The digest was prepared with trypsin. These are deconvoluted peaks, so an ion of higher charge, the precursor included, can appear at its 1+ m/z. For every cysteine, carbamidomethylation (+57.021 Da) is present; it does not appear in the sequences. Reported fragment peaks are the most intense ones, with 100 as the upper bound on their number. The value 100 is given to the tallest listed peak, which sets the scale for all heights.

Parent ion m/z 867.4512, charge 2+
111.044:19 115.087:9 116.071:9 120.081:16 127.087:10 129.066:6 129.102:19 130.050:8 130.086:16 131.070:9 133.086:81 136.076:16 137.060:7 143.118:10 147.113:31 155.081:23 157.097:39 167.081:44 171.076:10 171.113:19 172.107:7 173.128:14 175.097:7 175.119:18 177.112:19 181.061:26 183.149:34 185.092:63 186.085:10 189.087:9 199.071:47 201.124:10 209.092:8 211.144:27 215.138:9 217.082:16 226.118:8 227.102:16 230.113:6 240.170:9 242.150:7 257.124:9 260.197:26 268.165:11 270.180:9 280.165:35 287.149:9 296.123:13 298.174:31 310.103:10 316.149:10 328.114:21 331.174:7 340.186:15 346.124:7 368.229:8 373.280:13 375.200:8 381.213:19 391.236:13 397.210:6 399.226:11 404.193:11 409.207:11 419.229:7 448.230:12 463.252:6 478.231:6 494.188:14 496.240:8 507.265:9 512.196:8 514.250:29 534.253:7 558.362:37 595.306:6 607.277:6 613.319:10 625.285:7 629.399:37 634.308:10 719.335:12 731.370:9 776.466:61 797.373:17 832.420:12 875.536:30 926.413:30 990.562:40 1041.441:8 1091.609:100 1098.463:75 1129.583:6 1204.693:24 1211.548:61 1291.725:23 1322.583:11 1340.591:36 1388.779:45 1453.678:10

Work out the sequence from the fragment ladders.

Precursor m/z = 867.4512, charge = 2+, neutral mass = 1732.888 Da.

y fragments, read from the C-terminus, starting with one water and one proton (19.018):
y1 147.113: +128.095 = K
y2 260.197: +113.084 = L/I
y3 373.280: +113.083 = L/I
y5 558.362: +185.082 = a gap consistent with A + N, or G + Q
y6 629.399: +71.037 = A
y7 776.466: +147.067 = F
y8 875.536: +99.070 = V
y9 990.562: +115.026 = D
y10 1091.609: +101.047 = T
y11 1204.693: +113.084 = L/I
y12 1291.725: +87.032 = S
y13 1388.779: +97.054 = P
Step from the final y ion to the whole peptide (MH+): 345.12 = a stretch that the mass alone does not identify

Beginning at a proton (1.007), read the b ions from the N-terminus:
b2 217.082: +216.075 = a gap consistent with D + T, or E + S
b3 346.124: +129.042 = E

That gives [216.075 Da]EPSLTDVFA[185.082 Da]LLK; these steps do not settle the rest. Mass does not tell L from I, so L stands for either.

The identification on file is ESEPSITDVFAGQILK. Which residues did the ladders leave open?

- ES: calculated 216.075, observed 216.075
- GQ: calculated 185.080, observed 185.082
The peptide's calculated mass is 1732.888 Da.

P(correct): 0.99
Labelled peaks: y1 +K (147.11), y2 +L (260.20), y3 +I (373.28), y5 +GQ (558.36), y6 +A (629.40), y7 +F (776.47), y8 +V (875.54), y9 +D (990.56), y10 +T (1091.61), y11 +I (1204.69), y12 +S (1291.73), y13 +P (1388.78), b2 +ES (217.08), b3 +E (346.12), y1-H2O (129.10), y1-NH3 (130.09), b2-H2O (199.07), b3-H2O (328.11), b5-H2O (512.20), b6-H2O (625.29), a2 (189.09), int AGQ (257.12), int PSI-H2O (280.17), int PSI (298.17), int TDV (316.15), int VFAG (375.20), int PSIT (399.23), int FAGQ (404.19), int PSITD (514.25), int PSITDV (613.32), imm. F (120.08)